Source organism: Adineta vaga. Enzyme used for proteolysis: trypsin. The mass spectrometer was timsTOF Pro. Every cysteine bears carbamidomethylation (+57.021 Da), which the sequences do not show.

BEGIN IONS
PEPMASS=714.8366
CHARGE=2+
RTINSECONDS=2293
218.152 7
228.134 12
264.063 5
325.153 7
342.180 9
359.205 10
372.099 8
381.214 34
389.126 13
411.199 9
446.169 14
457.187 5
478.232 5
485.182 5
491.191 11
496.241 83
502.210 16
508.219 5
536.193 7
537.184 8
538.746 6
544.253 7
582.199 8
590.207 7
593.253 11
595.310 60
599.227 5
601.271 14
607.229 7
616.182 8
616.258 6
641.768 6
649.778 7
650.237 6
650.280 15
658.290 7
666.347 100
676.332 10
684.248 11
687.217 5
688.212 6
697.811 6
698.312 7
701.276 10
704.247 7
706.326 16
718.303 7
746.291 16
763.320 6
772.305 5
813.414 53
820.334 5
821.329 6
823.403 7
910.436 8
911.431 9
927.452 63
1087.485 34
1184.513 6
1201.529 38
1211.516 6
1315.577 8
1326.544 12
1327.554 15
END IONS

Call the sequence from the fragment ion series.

Precursor m/z 714.8366, charge 2+, neutral mass 1427.659 Da.

y-ion ladder, read starting at the C-terminus, from H2O plus a proton (19.018):
y2 218.152: +199.134 = a mass that would fit A + K
y3 381.214: +163.062 = Y
y4 496.241: +115.027 = D
y5 595.310: +99.069 = V
y6 666.347: +71.037 = A
y7 813.414: +147.067 = F
y8 927.452: +114.038 = N
y9 1087.485: +160.033 = C(+57.02)
y10 1201.529: +114.044 = N
y11 1315.577: +114.048 = N
Spacing between the final y ion and MH+: 113.09 = L/I

b ladder (N-terminus first), start = proton (1.007):
b2 228.134: +227.127 = a mass that would fit A + R, or L/I + N, or Q + V
b3 342.180: +114.046 = N
b4 502.210: +160.030 = C(+57.02)
b5 616.258: +114.048 = N
b6 763.320: +147.062 = F
b? 1211.516: +448.196 = an open gap
From the last b ion to the whole peptide (MH+ - H2O): 199.14 = a mass that would fit A + K

Sequence with mass gaps: LNNCNFAVDY<gap 199.134>. I and L are not distinguished.

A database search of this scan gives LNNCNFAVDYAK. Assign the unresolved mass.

AK accounts for the 199.134 gap (calc. 199.132).
Its calculated mass is 1427.650 Da, and the precursor gives 1427.659.

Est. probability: 99%
Ion assignments: 218.15: y2, 228.13: b2, 325.15: b3-NH3, 342.18: b3, 381.21: y3, 389.13: internal NNC, 478.23: y4-H2O, 485.18: b4-NH3, 496.24: y4, 502.21: b4, 536.19: internal NCNF, 544.25: y9²⁺, 595.31: y5, 599.23: b5-NH3, 601.27: y10²⁺, 616.26: b5, 649.78: y11-NH3²⁺, 658.29: y11²⁺, 666.35: y6, 706.33: p-NH3²⁺, 746.29: b6-NH3, 763.32: b6, 813.41: y7, 910.44: y8-NH3, 927.45: y8, 1087.49: y9, 1184.51: y10-NH3, 1201.53: y10, 1211.52: b10, 1315.58: y11